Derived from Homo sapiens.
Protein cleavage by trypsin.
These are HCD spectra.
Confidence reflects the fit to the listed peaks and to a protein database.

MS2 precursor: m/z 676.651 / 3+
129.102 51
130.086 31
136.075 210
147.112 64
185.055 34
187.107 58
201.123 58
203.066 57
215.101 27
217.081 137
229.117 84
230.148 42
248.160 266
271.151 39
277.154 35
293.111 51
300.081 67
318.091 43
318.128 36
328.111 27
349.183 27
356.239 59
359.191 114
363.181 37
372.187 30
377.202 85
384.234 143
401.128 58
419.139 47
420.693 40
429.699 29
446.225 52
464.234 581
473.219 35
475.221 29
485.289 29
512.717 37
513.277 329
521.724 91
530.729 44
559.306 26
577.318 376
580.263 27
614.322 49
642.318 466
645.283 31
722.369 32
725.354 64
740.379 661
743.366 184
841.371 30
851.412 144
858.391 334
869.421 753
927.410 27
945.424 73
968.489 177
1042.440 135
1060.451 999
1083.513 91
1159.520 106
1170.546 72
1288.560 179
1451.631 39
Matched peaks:
b9	1060.451
y7	869.421
y6	740.379
y4	464.234
b5	642.318
y5	577.318
b7	858.391
b4	513.277
y2	248.160
imm(Y)	136.075
b6	743.366
b11	1288.560
y8	968.489
y7-H2O	851.412
b3	384.234
int(TD)	217.081
b9-H2O	1042.440
y3-H2O	359.191
b10	1159.520
b9-H2O^2+	521.724
y9	1083.513
y3	377.202
int(VE)	229.117
b8	945.424
y10	1170.546
int(DSD-H2O)	300.081
y1	147.112
b6-H2O	725.354
a3	356.239
int(DV-CO)	187.107
int(IS)	201.123
int(DS)	203.066
y4-H2O	446.225
int(EY)	293.111
y1-H2O	129.102
a5	614.322
int(TDSD)	419.139
b9^2+	530.729
int(DSD)	318.091
y2-H2O	230.148
b7-H2O^2+	420.693
b2	271.151
b12	1451.631
b6-H2O^2+	363.181
int(SET)	318.128
b8^2+	473.219
int(YI)	277.154
int(DS-H2O)	185.055
y6-H2O	722.369
y1-NH3	130.086
b6^2+	372.187
b7-NH3	841.371
b7^2+	429.699
b8-H2O	927.410
b10^2+	580.263
int(DV)	215.101
y5-H2O	559.306
Leading candidate: RNIEETDSDVEYISETK (0.99)
Formula: C84H134N22O36; Explained intensity: 97%; Backbone bonds with an ion: 15 of 16; Observed mass: 2026.931 Da